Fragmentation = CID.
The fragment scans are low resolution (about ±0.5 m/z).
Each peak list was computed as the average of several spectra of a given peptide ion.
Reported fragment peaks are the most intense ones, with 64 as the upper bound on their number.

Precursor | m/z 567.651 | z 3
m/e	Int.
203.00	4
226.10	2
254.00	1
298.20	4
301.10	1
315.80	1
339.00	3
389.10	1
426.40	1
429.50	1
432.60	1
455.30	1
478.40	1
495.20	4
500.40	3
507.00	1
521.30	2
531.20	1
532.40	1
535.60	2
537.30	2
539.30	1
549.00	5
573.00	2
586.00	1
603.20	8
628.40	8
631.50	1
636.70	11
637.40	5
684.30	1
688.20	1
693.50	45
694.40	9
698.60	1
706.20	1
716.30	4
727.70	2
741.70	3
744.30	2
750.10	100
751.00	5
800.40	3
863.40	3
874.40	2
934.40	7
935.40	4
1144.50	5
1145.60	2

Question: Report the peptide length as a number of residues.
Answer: A total of 15 residues.

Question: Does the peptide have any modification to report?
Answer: Modifications to report: none.

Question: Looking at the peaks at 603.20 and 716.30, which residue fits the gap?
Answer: The match is leucine or isoleucine (L/I): gap 113.10, residue mass 113.08.

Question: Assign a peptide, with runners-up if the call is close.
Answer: TTILQPIAFIGDHFK [firm, 99%]

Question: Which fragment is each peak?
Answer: 603.20 (y5) | 716.30 (y6 +I) | 863.40 (y7 +F) | 934.40 (y8 +A) | 1144.50 (y10 +PI) | 573.00 (y10²⁺) | 636.70 (y11²⁺ +Q) | 693.50 (y12²⁺ +L) | 750.10 (y13²⁺ +I) | 500.40 (y13³⁺) | 800.40 (y14²⁺ +T) | 203.00 (b2 +TT) | 298.20 (b3-H2O) | 935.40 (y8+i) | 1145.60 (y10+i)

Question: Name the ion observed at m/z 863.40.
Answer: The signal at m/z 863.40 corresponds to y7, namely the last 7 residues (FIGDHFK), charge 1+.

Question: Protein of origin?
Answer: Cytochrome b-c1 complex subunit 10 (qcr10, Q9P7E0), residues 55 to 69.

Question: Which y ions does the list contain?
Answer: y5, y6, y7, y8, y10, y11, y12, y13 and y14.